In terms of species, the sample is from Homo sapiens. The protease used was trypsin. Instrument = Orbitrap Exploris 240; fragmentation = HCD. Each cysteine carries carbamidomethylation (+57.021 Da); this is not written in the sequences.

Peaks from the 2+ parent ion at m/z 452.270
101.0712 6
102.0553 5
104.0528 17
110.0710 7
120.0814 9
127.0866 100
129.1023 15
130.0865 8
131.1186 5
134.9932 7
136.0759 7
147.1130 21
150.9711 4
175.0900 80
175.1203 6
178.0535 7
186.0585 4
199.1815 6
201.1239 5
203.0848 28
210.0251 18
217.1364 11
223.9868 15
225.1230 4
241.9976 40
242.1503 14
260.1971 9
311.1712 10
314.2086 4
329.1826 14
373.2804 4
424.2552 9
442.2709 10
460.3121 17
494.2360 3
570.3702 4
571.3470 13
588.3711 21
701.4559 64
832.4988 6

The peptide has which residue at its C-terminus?
That is lysine (K).

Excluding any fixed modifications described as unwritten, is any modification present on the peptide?
No, none to report.

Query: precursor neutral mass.
Evaluating 2 × (m/z − 1.00728) gives 902.525 Da.

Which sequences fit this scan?
AMLQSLLK
Est. probability: 99%

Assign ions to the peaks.
y1: 147.1130
y2: 260.1971
y3: 373.2804
y4: 460.3121
y5: 588.3711
y6: 701.4559
y7: 832.4988
b2: 203.0848
y1-H2O: 129.1023
y1-NH3: 130.0865
y5-NH3: 571.3470
a2: 175.0900
internal SL: 201.1239
internal LQ: 242.1503
internal LQS-H2O: 311.1712
internal SLL: 314.2086
internal LQS: 329.1826
imm Q: 101.0712
imm M: 104.0528

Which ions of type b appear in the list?
b2.